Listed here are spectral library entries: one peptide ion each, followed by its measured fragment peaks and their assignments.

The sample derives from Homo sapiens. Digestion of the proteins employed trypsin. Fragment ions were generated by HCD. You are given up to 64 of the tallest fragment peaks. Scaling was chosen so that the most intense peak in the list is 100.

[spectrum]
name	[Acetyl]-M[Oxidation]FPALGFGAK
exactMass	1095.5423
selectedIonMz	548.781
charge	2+
#Ion m/z	RA %	Annotation
113.108	1
120.082	21	F immonium
126.596	1
126.627	1
129.103	7	y1-H2O
130.087	4	y1-NH3
130.892	1
133.890	1
141.104	6	int(PA-CO)
147.114	6	y1
147.576	1
148.043	7
162.060	13	a1
169.098	11	int(PA)
186.125	2
190.054	100	b1
205.099	2	int(GF)
210.932	1
213.377	1
217.134	8	int(FP-CO)
241.003	2
245.129	8	int(FP)
262.120	2	int(GFG)
275.173	9	y3
276.169	1
277.656	2
282.181	2	int(PAL)
294.954	2
316.168	3	int(FPA)
333.159	2	int(GFGA)
337.121	2	b2
339.206	2	int(PALG)
353.940	2
380.720	6	y8++
381.229	2
401.220	3
418.250	2
422.241	4	y4
458.278	3
464.970	3
479.263	21	y5
486.274	3	int(PALGF)
496.933	2
511.890	2
535.880	2
592.350	31	y6
615.336	2
663.387	28	y7
760.441	43	y8
868.584	3
907.507	16	y9
970.811	2
1053.123	2
P(correct): 0.99